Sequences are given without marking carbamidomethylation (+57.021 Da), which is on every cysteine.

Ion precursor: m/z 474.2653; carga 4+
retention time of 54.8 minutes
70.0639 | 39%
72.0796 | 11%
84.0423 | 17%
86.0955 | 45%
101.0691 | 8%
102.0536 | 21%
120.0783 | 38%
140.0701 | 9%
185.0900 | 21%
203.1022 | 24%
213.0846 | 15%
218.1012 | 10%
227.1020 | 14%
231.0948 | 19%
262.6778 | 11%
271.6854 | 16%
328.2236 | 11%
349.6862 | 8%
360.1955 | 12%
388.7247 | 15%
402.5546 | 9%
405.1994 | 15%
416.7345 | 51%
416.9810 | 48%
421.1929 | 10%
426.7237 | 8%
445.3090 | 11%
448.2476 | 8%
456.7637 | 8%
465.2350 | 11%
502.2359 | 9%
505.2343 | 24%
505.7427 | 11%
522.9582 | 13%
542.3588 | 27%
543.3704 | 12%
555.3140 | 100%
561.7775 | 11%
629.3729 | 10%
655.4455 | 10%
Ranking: unknown

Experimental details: Organism(s): Morus alba. Experimental condition: material: suspension culture cells; extract: total protein, phenol extraction, tryptic digest. Protease for the digest: trypsin. Acquired on 6550 iFunnel Q-TOF LC/MS with CID.